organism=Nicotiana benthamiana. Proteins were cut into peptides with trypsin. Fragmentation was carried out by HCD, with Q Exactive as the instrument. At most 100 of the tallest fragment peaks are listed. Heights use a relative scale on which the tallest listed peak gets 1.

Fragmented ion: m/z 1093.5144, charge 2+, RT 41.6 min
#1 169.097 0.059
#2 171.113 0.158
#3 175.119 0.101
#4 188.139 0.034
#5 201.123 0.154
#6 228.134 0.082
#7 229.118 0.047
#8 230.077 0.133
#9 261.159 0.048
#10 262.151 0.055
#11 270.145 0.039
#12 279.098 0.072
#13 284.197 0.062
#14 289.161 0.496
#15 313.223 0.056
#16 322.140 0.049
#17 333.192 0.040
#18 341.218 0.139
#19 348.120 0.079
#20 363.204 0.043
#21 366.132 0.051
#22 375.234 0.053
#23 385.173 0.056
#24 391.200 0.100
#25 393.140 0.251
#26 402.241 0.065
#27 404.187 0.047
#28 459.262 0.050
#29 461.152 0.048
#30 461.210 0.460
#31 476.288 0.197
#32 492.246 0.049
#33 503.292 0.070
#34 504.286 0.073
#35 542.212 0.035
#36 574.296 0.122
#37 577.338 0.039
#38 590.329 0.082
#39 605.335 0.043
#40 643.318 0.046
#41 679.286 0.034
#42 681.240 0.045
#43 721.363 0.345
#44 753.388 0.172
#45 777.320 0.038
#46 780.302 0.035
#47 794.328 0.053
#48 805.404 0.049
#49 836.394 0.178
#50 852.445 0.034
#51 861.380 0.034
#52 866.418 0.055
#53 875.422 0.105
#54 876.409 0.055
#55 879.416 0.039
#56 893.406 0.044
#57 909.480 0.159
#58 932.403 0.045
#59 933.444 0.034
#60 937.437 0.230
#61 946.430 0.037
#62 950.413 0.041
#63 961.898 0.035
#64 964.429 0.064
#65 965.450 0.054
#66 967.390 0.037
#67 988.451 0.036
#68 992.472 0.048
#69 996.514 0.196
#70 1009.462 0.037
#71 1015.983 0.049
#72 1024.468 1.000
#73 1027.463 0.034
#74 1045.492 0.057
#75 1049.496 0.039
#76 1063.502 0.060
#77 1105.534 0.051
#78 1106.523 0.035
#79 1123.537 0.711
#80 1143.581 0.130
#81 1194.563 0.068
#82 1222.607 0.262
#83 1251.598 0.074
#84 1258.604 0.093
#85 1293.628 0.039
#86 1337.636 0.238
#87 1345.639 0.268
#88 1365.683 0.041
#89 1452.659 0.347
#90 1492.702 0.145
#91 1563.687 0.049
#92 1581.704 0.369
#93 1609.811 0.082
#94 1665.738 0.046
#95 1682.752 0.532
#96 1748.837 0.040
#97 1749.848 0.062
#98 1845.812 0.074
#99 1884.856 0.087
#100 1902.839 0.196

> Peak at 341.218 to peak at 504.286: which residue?
Gap of 163.068 observed, consistent with residue mass 163.063 for tyrosine (Y).

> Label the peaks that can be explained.
y1+ at 175.119; y2+ at 289.161; y3+ at 404.187; y4+ at 461.210; y5+ at 574.296; y6+ at 721.363; y7+ at 836.394; y8+ at 937.437; y9+ at 1024.468; y10+ at 1123.537; y11+ at 1222.607; y12+ at 1337.636; y13+ at 1452.659; y14+ at 1581.704; y15+ at 1682.752; y16+ at 1845.812; y17+ at 1902.839; b2+ at 171.113; b3+ at 284.197; b4+ at 341.218; b5+ at 504.286; b6+ at 605.335; b9+ at 964.429; b10+ at 1063.502; y10-H2O+ at 1105.534; y14-H2O+ at 1563.687; y15-NH3+ at 1665.738; b10-H2O+ at 1045.492; a4+ at 313.223; a5+ at 476.288; a6+ at 577.338; int(DN) at 230.077; int(FI) at 261.159; int(GYT) at 322.140; int(TEDD) at 461.152

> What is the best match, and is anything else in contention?
GILGYTEDDVVSTDFIGDNR
Confidence: 0.99